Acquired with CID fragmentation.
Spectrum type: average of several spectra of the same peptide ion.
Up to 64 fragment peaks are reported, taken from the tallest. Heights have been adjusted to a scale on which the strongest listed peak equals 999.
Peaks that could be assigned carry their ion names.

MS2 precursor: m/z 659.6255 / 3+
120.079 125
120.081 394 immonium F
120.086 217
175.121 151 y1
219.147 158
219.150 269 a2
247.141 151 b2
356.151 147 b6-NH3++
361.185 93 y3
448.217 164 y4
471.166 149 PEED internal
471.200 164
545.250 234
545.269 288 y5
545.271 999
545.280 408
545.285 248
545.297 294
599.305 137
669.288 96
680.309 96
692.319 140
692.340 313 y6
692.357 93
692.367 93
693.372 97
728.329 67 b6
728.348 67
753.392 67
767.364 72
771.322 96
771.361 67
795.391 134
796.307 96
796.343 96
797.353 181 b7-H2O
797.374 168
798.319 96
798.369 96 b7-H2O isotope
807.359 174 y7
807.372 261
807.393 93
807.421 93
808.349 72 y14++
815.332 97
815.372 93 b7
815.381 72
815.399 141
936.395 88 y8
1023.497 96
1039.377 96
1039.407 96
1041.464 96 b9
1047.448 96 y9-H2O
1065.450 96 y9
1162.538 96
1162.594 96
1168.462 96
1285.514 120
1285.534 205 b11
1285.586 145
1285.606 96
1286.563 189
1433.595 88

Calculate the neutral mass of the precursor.
The value is 1975.855 Da, the product of (m/z − 1.00728) and 3.

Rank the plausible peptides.
- FVDQHTSPEEDFPSADR: 99%

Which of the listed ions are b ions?
b2, b6, b7, b9 and b11.

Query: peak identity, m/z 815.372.
The peak at m/z 815.372 is b7: the first 7 residues (FVDQHTS), charge 1+.

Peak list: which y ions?
y1, y3, y4, y5, y6, y7, y8, y9 and y14.